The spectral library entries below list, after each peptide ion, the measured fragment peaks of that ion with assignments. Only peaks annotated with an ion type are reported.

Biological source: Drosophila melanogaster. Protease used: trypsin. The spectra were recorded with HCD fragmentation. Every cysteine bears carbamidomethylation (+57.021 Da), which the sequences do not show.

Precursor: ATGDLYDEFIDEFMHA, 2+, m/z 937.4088
104.054[9] "imm M"
110.072[37] "imm H"
120.081[40] "imm F"
136.076[38] "imm Y"
145.098[23] "a2"
155.082[15] "b2-H2O"
173.093[39] "b2"
201.124[9] "int DL-CO"
209.104[14] "y2-H2O"
212.103[19] "b3-H2O"
227.115[100] "y2"
229.119[8] "int DL"
245.078[9] "int DE"
269.108[8] "int MH"
274.104[57] "int TGD"
279.098[11] "int YD"
286.141[18] "int GDL"
327.131[17] "b4-H2O"
345.142[63] "b4"
358.156[28] "y3"
387.190[14] "int TGDL"
392.146[17] "int DEF"
392.182[7] "int DLY"
430.230[24] "a5"
440.216[19] "b5-H2O"
458.226[26] "b5"
505.225[32] "y4"
603.277[8] "b6-H2O"
616.258[10] "y5-H2O"
621.289[8] "b6"
634.266[25] "y5"
749.295[50] "y6"
862.380[37] "y7"
994.416[8] "b9-H2O"
1009.450[37] "y8"
1120.479[8] "y9-H2O"
1138.487[21] "y9"
1253.516[54] "y10"
1416.584[44] "y11"
Match confidence: 0.99

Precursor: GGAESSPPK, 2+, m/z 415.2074
102.056[12] "imm E"
115.051[22] "b2"
129.103[73] "y1-H2O"
130.087[19] "y1-NH3"
147.113[21] "y1"
158.093[17] "a3"
186.088[21] "b3"
244.166[33] "y2"
341.220[100] "y3"
428.251[11] "y4"
515.284[43] "y5"
626.318[22] "y6-H2O"
644.330[45] "y6"
715.364[18] "y7"
Match confidence: 0.99

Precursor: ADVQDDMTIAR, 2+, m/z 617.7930
101.072[20] "imm Q"
158.093[11] "y1-NH3"
159.077[14] "a2"
175.120[100] "y1"
187.072[24] "b2"
246.157[26] "y2"
286.141[12] "b3"
359.241[14] "y3"
460.289[20] "y4"
591.331[36] "y5"
706.360[47] "y6"
821.386[94] "y7"
931.432[9] "y8-H2O"
932.422[30] "y8-NH3"
949.446[66] "y8"
1048.513[13] "y9"
Match confidence: 0.99

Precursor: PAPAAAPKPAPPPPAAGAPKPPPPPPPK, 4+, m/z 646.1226
129.103[100] "y1-H2O"
130.087[14] "y1-NH3"
141.103[57] "a2"
147.113[33] "y1"
169.098[65] "b2"
200.104[16] "int AAG"
226.156[63] "y2-H2O"
240.135[27] "int APA"
244.167[14] "y2"
311.173[19] "int APAA"
337.189[15] "b4"
341.219[27] "y3"
394.246[11] "int APKP"
438.273[21] "y4"
535.324[14] "y5"
632.381[18] "y6"
704.416[17] "b8"
709.912[11] "y15^2"
758.442[23] "y16^2"
806.970[16] "y17^2"
826.486[19] "y8"
855.495[29] "y18^2"
1051.640[16] "y10"
Match confidence: 0.99